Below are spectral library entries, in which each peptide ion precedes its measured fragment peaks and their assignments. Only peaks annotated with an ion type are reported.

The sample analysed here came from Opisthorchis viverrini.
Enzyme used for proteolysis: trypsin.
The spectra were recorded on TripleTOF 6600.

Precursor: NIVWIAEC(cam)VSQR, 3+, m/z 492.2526
175.1161	21	y1
228.1364	27	b2
272.1756	18	internal WI-28
286.1477	30	y2-17
300.1708	18	internal WI
390.2073	66	y3
489.2769	27	y4
513.2838	37	b4
649.3158	100	y5
826.4396	15	b7
849.3814	27	y7
Certainty: almost certain

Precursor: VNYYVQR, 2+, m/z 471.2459
136.0751	20	Y immonium
175.1182	16	y1
186.1267	9	a2
197.0936	31	b2-17
214.1196	100	b2
303.1817	17	y2
377.1775	27	b3
402.2419	54	y3
523.2251	19	b4-17
540.2432	9	b4
565.3085	89	y4
622.2833	9	b5-17
728.3735	11	y5
825.3828	38	y6-17
842.4014	89	y6
Certainty: almost certain

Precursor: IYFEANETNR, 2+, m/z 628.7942
120.0808	25	F immonium
136.0776	44	Y immonium
249.1644	100	a2
277.1589	94	b2
490.7231	50	y8^2
519.2610	30	y4
633.2956	56	y5
833.3773	84	y7
980.4415	62	y8
1143.5140	75	y9
Certainty: highly likely